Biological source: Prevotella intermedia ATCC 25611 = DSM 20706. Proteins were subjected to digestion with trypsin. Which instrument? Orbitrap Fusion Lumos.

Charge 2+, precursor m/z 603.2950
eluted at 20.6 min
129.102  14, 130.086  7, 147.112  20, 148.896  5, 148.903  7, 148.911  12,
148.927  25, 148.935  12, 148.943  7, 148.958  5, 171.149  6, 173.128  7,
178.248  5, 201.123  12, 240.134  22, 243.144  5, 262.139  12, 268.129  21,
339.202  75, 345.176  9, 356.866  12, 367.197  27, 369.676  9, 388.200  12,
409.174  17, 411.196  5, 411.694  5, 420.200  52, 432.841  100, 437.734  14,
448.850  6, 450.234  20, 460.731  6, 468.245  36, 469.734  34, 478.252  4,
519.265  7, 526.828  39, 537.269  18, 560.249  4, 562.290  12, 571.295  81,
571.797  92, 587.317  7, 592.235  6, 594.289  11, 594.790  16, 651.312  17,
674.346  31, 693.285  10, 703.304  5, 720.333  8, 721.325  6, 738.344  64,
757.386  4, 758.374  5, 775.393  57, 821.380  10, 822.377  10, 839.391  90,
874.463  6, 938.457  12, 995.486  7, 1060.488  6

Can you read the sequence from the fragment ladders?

Precursor m/z = 603.2950, charge = 2+, neutral mass = 1204.575 Da.

y-ion ladder, read starting at the C-terminus, from H2O plus a proton (19.018):
y1 147.112: +128.094 = K
y2 262.139: +115.027 = D
y3 409.174: +147.035 = M(+15.99)
y4 537.269: +128.095 = K
y5 651.312: +114.043 = N
y6 738.344: +87.032 = S
y7 839.391: +101.047 = T
y8 938.457: +99.066 = V
Remaining mass between the last y ion and MH+: 267.13 = a gap, left open

Beginning at a proton (1.007), read the b ions from the N-terminus:
b(n) 268.129: +267.122 = a gap, left open
b(n) 367.197: +99.068 = V
b(n) 468.245: +101.048 = T

So far the sequence reads [267.122]VTSNKM[+15.9949]DK, with masses in place of the unread parts.

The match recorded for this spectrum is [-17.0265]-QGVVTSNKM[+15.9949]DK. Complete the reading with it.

[-17.0265]-QGV accounts for the 267.122 gap (calc. 267.122).
The peptide's calculated mass is 1204.576 Da.

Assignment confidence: 0.99
Marked peaks:
ion	m/z
y1-H2O	129.10
y1-NH3	130.09
y1	147.11
int. VT-CO	173.13
int. VT	201.12
a3	240.13
int. NK	243.14
y2	262.14
b3	268.13
a4	339.20
y3-CH4SO	345.18
b4	367.20
y6++	369.68
y7-CH4SO++	388.20
y3	409.17
y7-H2O++	411.20
y7++	420.20
y8-CH4SO++	437.73
b5-H2O	450.23
y8-H2O++	460.73
b5	468.25
y8++	469.73
y9++	519.27
y4	537.27
prec-CH4SO++	571.30
prec-CH4SO++ 13C	571.80
y5-CH4SO	587.32
prec-H2O++	594.29
prec-H2O++ 13C	594.79
y5	651.31
y6-CH4SO	674.35
y6-H2O	720.33
y6	738.34
y7-CH4SO	775.39
y7-H2O	821.38
y7-H2O 13C	822.38
y7	839.39
y8-CH4SO	874.46
y8	938.46